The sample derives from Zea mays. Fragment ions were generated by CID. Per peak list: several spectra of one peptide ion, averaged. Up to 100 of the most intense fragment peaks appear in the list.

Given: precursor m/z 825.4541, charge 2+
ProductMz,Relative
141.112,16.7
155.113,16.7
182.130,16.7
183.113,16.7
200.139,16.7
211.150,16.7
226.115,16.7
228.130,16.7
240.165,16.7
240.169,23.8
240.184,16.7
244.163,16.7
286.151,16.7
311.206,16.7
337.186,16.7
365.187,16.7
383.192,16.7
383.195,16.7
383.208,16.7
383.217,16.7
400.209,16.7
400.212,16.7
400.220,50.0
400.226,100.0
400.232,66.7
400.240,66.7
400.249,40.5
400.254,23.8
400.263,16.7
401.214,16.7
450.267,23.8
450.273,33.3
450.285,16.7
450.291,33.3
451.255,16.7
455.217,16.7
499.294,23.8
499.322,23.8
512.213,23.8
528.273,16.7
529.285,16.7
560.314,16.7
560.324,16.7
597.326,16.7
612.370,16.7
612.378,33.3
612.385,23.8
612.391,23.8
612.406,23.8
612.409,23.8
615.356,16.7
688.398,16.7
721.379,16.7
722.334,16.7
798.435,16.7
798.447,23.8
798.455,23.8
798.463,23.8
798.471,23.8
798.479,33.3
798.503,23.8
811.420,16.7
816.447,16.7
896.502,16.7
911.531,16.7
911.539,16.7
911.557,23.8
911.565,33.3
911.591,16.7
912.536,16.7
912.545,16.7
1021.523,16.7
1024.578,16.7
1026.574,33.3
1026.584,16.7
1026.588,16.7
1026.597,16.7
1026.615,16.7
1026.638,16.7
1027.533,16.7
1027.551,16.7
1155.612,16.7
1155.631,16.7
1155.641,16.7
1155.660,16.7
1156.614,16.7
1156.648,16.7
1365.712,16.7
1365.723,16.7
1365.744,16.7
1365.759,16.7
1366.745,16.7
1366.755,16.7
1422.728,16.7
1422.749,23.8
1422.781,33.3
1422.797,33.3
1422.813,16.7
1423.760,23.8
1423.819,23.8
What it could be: {"QVGPIEDLWLVPAGR": "99%"}
Modified residues: none
Molecular formula: C76H120N20O21
Explained intensity: 19%
Cleavages seen: 9 of 14
Peak labels: 200.139 [a2], 228.130 [b2], 286.151 [y3-NH3], 365.187 [b4-NH3], 383.208 [y4-NH3], 400.232 [y4], 499.294 [y5], 612.385 [y6], 722.334 [b7-NH3], 798.463 [y7], 816.447 [parent-H2O++], 911.539 [y8], 1021.523 [b9-NH3], 1026.574 [y9], 1155.612 [y10], 1365.759 [y12], 1366.745 [y12 isotope], 1366.755 [y12 isotope], 1422.781 [y13]